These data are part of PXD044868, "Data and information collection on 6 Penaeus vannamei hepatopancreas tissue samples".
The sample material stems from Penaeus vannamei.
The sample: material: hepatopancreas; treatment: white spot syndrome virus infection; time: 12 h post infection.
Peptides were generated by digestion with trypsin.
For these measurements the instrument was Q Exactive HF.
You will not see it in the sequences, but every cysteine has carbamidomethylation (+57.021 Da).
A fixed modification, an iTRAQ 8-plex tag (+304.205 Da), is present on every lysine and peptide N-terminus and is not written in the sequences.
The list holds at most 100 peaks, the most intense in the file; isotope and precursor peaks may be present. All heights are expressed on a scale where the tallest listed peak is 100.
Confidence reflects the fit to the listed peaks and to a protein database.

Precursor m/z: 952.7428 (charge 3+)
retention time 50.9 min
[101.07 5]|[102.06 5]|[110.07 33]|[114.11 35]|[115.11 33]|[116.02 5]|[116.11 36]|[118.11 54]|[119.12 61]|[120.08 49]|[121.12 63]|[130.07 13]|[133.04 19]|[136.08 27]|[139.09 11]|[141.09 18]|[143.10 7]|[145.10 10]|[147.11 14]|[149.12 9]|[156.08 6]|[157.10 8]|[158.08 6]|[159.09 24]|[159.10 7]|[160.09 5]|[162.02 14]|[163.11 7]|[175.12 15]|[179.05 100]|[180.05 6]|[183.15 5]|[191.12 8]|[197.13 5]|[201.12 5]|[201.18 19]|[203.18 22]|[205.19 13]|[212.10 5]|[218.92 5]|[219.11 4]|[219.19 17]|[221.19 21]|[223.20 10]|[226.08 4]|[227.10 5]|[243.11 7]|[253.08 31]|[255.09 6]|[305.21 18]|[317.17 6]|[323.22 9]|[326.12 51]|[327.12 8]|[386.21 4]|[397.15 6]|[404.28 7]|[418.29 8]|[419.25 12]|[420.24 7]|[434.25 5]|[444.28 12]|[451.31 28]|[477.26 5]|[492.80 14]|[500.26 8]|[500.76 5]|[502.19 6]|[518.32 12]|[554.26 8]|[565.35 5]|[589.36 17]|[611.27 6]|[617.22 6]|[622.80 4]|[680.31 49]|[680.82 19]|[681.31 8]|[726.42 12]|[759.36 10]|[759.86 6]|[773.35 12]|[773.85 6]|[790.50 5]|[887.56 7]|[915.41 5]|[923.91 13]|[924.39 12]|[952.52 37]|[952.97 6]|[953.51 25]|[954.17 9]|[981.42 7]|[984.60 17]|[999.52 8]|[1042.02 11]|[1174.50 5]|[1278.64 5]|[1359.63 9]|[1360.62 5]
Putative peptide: NVAHGTDMNDWWDNGSNQIAFC
How sure: 99%
Modifications: only the fixed ones
Elemental formula: C115[13C]7H174N35[15N]O40S2
Mass error: -9.4 ppm
Observed mass: 2855.207 Da
Termini: one end was not made by the enzyme
Residues whose order the peaks leave open: G5-D7, M8-N9, W12-D13, N14-I19
Matched peaks: 101.07 is Imm-Q, 110.07 is Imm-H, 114.11 is reporter ion, 115.11 is reporter ion, 116.11 is reporter ion, 118.11 is reporter ion, 119.12 is reporter ion, 121.12 is reporter ion, 133.04 is Imm-C(cam), 159.09 is Imm-W, 179.05 is y1, 180.05 is y1 13C, 326.12 is y2, 327.12 is y2 13C, 397.15 is y3, 419.25 is b1, 500.26 is b7(2+), 500.76 is b7(2+) 13C, 518.32 is b2, 589.36 is b3, 622.80 is b9(2+), 680.31 is b10(2+), 680.82 is b10(2+) 13C, 681.31 is b10(2+) 13C2, 726.42 is b4, 773.35 is b11(2+), 773.85 is b11(2+) 13C, 915.41 is b13-17(2+), 923.91 is b13(2+), 999.52 is b7, 1359.63 is b10, 1360.62 is b10 13C